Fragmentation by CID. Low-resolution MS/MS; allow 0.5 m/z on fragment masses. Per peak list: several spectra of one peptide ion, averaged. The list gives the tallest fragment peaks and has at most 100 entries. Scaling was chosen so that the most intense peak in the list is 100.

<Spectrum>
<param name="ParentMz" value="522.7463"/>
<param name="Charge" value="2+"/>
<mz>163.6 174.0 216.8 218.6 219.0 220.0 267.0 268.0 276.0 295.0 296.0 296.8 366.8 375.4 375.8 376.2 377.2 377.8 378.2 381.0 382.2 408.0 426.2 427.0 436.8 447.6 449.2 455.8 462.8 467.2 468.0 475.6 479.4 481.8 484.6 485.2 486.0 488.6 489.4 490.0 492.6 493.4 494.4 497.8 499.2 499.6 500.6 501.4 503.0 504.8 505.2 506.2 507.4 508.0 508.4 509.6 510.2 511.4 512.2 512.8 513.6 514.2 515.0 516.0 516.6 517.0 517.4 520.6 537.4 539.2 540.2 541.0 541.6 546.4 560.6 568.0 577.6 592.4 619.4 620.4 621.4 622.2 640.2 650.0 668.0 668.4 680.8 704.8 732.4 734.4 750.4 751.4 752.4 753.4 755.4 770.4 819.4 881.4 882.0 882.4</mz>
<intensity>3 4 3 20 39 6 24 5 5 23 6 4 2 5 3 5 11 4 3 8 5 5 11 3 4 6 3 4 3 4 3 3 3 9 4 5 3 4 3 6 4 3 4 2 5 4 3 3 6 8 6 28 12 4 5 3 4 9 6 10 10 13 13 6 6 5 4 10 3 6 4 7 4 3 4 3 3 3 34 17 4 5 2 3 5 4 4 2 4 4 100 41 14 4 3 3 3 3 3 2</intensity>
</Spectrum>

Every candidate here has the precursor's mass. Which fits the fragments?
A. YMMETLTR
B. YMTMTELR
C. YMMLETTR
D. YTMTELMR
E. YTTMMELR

Candidate C. Per candidate, the matched b and y ions number 8 for A, 4 for B, 11 for C, 1 for D and 1 for E.

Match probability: 99%
Peak labels: 267.0: a2, 295.0: b2, 377.2: y3, 426.2: b3, 506.2: y4, 507.4: y4 iso1, 539.2: b4, 619.4: y5, 620.4: y5 iso1, 668.4: b5, 732.4: y6-H2O, 750.4: y6, 751.4: y6 iso1, 881.4: y7